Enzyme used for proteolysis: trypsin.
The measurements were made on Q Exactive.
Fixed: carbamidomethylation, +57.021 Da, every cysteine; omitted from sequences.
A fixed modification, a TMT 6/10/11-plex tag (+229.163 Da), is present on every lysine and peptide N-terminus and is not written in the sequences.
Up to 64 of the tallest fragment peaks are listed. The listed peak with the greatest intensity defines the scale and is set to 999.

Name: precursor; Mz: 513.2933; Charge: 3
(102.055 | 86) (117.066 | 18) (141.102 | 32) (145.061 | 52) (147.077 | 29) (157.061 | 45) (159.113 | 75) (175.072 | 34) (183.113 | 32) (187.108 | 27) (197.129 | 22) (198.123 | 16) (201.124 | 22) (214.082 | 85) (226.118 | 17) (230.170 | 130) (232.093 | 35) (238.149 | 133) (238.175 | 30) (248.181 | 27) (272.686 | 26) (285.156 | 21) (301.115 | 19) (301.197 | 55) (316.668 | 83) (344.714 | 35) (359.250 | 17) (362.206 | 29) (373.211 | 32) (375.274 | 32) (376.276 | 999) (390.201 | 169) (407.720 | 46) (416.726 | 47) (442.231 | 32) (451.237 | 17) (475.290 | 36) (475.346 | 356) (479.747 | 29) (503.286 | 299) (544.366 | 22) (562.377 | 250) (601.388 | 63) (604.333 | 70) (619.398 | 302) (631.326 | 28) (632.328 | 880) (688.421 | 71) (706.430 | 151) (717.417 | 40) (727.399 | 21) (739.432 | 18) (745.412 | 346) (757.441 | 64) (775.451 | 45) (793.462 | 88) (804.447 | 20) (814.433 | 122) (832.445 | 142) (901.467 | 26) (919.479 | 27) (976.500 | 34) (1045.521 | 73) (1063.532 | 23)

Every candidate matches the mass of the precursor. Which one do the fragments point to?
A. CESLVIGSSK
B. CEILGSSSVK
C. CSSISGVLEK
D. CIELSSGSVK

Option D.

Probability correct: 99%
Fragment assignments:
* 376.276 = y(1)
* 475.346 = y(2)
* 238.175 = y(2)²⁺
* 562.377 = y(3)
* 619.398 = y(4)
* 706.430 = y(5)
* 793.462 = y(6)
* 390.201 = b(1)
* 503.286 = b(2)
* 632.328 = b(3)
* 745.412 = b(4)
* 832.445 = b(5)
* 919.479 = b(6)
* 976.500 = b(7)
* 1063.532 = b(8)
* 359.250 = y(1)-NH3
* 544.366 = y(3)-H2O
* 272.686 = y(3)-H2O²⁺
* 601.388 = y(4)-H2O
* 301.197 = y(4)-H2O²⁺
* 688.421 = y(5)-H2O
* 344.714 = y(5)-H2O²⁺
* 775.451 = y(6)-H2O
* 727.399 = b(4)-H2O
* 814.433 = b(5)-H2O
* 901.467 = b(6)-H2O
* 1045.521 = b(8)-H2O
* 362.206 = a(1)
* 475.290 = a(2)
* 604.333 = a(3)
* 717.417 = a(4)
* 804.447 = a(5)
* 117.066 = internal SG-CO
* 145.061 = internal SG
* 147.077 = internal SS-CO
* 157.061 = internal SS-H2O
* 159.113 = internal SV-CO
* 175.072 = internal SS
* 183.113 = internal LS-H2O
* 187.108 = internal SV
* 201.124 = internal LS
* 214.082 = internal SSG-H2O
* 232.093 = internal SSG
* 102.055 = E immonium
* 230.170 = intact tag